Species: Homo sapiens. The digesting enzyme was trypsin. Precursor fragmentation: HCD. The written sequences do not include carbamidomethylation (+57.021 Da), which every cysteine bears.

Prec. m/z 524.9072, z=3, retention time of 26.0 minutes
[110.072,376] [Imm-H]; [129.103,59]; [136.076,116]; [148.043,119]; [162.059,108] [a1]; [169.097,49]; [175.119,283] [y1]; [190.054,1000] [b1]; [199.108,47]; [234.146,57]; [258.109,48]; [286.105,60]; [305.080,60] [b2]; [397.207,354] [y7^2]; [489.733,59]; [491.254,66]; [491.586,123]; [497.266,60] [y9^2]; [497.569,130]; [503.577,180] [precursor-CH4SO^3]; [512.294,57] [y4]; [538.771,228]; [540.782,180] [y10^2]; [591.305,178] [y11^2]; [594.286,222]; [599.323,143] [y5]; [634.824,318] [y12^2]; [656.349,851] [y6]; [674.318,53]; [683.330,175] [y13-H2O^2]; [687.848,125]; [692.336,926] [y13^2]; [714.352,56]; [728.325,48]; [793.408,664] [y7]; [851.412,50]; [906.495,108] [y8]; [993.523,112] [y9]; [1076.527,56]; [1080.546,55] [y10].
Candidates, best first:
- (ac)-M(ox)DSTSSLHGSSLHR, probability 99%
Mods: acetylation on the N-terminus and oxidation on M1 | Formula: C62H101N21O25S | Calculated monoisotopic mass: 1571.6998 Da | Precursor mass error: -0.0 ppm | Explained intensity: 78% | Bond coverage: 11 of 13 | Source protein: Protein FAM131B (FAM131B, Q86XD5) | Protein's organism: Homo sapiens